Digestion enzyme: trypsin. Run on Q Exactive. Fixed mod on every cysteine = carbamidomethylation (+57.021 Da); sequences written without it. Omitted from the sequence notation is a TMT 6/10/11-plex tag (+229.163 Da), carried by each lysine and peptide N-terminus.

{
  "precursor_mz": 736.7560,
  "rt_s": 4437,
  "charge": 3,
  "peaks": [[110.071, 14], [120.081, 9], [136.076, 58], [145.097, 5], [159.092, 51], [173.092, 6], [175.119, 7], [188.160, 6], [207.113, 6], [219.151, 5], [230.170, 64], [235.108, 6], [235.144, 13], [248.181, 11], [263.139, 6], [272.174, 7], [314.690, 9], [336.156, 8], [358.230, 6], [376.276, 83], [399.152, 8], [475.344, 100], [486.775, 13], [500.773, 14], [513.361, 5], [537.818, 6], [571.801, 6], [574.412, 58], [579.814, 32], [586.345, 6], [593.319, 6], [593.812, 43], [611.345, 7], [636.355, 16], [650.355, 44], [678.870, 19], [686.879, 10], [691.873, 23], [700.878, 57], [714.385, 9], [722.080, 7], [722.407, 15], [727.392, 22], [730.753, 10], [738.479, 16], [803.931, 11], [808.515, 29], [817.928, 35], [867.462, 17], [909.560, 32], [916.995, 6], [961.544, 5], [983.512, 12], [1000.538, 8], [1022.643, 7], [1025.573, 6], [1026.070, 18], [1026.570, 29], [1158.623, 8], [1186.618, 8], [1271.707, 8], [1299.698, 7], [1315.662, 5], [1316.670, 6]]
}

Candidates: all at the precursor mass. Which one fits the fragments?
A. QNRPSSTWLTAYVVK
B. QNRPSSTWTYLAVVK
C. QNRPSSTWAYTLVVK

A, peptide QNRPSSTWLTAYVVK. How many b and y ions does each candidate match? 18 for A, 13 for B and 13 for C.

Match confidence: 0.99
Fragment annotation:
* 136.076 = Imm-Y
* 145.097 = internal TA-CO
* 159.092 = Imm-W
* 173.092 = internal TA
* 207.113 = internal AY-CO
* 230.170 = intact tag
* 235.108 = internal AY
* 235.144 = internal YV-CO
* 263.139 = internal YV
* 314.690 = b3^2
* 336.156 = internal TAY
* 358.230 = b1
* 376.276 = y1
* 475.344 = y2
* 500.773 = b7^2
* 574.412 = y3
* 593.812 = b8^2
* 611.345 = b3-NH3
* 650.355 = b9^2
* 691.873 = b10-H2O^2
* 700.878 = b10^2
* 727.392 = b11-H2O^2
* 730.753 = prec-H2O^3
* 808.515 = y5
* 817.928 = b12^2
* 867.462 = b13^2
* 909.560 = y6
* 916.995 = b14^2
* 983.512 = b7-NH3
* 1000.538 = b7
* 1022.643 = y7
* 1158.623 = a8
* 1186.618 = b8
* 1271.707 = a9
* 1299.698 = b9